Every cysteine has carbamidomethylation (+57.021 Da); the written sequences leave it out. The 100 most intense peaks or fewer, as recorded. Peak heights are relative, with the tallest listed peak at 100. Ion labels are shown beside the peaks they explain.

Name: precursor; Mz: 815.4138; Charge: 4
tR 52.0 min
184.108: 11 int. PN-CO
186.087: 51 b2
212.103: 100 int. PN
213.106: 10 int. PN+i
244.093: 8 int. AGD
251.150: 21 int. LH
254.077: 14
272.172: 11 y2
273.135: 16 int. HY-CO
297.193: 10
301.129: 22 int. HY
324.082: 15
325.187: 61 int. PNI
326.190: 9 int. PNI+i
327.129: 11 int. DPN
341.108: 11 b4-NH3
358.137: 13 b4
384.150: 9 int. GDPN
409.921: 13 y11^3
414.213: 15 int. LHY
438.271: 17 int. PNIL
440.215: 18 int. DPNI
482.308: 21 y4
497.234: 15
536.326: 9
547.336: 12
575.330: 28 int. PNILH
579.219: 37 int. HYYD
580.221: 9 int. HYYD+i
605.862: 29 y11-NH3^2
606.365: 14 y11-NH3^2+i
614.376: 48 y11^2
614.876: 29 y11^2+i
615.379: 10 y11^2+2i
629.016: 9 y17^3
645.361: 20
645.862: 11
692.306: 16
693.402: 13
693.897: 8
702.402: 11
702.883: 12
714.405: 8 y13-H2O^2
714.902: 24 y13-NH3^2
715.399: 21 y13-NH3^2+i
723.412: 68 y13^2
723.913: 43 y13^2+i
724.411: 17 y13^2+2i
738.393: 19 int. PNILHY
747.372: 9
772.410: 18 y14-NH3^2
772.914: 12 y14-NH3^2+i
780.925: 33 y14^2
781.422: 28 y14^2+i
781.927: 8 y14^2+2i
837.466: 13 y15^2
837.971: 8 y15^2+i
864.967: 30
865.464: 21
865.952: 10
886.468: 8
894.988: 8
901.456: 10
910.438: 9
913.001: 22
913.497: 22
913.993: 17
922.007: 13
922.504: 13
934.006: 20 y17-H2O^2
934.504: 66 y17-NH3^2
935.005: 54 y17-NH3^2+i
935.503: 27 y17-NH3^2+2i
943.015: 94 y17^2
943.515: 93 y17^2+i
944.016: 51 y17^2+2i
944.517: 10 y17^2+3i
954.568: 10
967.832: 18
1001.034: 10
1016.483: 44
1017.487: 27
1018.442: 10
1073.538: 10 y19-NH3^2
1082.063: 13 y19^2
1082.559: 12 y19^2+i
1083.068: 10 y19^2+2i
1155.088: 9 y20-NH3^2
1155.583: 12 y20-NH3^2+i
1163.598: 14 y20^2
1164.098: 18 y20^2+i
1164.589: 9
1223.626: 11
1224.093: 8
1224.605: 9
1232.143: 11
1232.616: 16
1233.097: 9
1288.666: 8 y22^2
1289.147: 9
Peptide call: NAGDPNILHYYDPNIDSMPAAPPRRPIPR via the M+1 peak
Estimated probability: 0.98
Other contenders: none found
Mods: none | Formula: C144H221N43O42S | Backbone bonds with an ion: 12 of 28 | From protein: Flagellum targeting protein kharon1 (LMXM_36_5850, E9AU20) | Location: 458-486 | Order not fixed by the main ion series: N1-A2, G3-D4, P5-I7, L8-H9, Y11-D12, P13-N14, S17-M18, P19-R25, P26-I27, P28-R29

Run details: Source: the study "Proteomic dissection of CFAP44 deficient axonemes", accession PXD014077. Sample species: Leishmania mexicana MHOM/GT/2001/U1103. Experimental condition: strain: MHOM/GT/2001/U1103 Cas9 T7; material: flagellar skeletons (axonemes) of promastigotes; genotype: parental (Cas9 T7); extract: detergent- and salt-insoluble flagellar skeleton fraction. Cleaved with trypsin. MS/MS on Q Exactive, fragmentation by HCD.